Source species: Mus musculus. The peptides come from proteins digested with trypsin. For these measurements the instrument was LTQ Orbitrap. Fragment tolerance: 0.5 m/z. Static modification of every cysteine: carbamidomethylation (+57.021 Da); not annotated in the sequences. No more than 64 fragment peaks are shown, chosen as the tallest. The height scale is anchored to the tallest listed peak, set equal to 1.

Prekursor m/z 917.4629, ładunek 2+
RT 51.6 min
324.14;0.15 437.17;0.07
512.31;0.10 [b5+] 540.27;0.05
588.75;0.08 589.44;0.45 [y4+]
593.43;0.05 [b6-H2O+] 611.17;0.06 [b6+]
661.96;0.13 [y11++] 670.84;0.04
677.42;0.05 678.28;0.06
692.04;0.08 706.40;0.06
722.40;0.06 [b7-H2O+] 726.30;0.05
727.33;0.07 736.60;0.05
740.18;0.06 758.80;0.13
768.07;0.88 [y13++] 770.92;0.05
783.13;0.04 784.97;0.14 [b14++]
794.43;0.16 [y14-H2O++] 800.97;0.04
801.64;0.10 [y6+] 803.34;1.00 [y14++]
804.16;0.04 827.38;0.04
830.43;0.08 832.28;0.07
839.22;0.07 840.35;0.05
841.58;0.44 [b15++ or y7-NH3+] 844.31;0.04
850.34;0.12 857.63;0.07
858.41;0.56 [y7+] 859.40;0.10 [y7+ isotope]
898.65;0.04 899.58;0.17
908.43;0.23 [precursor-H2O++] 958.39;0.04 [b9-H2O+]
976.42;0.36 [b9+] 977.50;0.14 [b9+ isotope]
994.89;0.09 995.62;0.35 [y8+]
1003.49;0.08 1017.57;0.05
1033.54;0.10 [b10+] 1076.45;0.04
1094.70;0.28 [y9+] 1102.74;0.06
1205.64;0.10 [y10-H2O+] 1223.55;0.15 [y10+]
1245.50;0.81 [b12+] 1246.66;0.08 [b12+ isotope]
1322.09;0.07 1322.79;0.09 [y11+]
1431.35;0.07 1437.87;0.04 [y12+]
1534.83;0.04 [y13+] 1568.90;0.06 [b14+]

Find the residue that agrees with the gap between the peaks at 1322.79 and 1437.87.
The interval measures 115.08 and matches aspartate (D), residue mass 115.03.

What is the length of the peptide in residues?
Residues: 16.

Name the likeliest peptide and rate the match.
1. VEAPDVEVHGPDWHLK[+6.0201] - firm, 99%